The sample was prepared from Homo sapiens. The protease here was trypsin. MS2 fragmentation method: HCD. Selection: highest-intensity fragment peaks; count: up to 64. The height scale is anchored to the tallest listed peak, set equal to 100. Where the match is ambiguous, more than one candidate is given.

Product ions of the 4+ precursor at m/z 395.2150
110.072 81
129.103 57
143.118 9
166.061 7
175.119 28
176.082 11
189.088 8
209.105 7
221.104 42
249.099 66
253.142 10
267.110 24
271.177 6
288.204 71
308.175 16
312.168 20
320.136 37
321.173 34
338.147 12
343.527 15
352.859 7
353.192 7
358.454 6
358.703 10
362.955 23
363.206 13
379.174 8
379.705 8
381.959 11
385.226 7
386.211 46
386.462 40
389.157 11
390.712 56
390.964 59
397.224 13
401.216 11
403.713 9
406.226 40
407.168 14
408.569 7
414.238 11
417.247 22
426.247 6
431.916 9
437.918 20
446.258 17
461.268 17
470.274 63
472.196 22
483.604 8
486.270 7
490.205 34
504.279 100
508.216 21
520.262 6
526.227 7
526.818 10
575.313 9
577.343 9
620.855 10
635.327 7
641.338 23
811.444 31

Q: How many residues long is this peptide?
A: Residue count: 14.

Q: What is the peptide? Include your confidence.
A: EHASTLKGLHSEIR, probability 99%

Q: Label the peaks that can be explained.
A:
m/z 110.072: Imm-H
m/z 175.119: y1
m/z 189.088: int ST
m/z 209.105: int HA
m/z 249.099: b2-H2O
m/z 267.110: b2
m/z 271.177: y2-NH3
m/z 288.204: y2
m/z 308.175: int GLH
m/z 312.168: y5-H2O^2
m/z 320.136: b3-H2O
m/z 321.173: y5^2
m/z 338.147: b3
m/z 362.955: y13^4
m/z 363.206: y13^4 isotope
m/z 385.226: y10^3
m/z 390.712: precursor-H2O^4
m/z 390.964: precursor-H2O^4 isotope
m/z 397.224: y7-H2O^2
m/z 403.713: b8-H2O^2
m/z 406.226: y7^2
m/z 407.168: b4-H2O
m/z 414.238: y11^3
m/z 417.247: y3
m/z 437.918: y12^3
m/z 461.268: y8-H2O^2
m/z 470.274: y8^2
m/z 483.604: y13^3
m/z 486.270: y4-H2O
m/z 504.279: y4
m/z 508.216: b5-H2O
m/z 526.227: b5
m/z 526.818: y9^2
m/z 577.343: y10^2
m/z 620.855: y11^2
m/z 641.338: y5
m/z 811.444: y7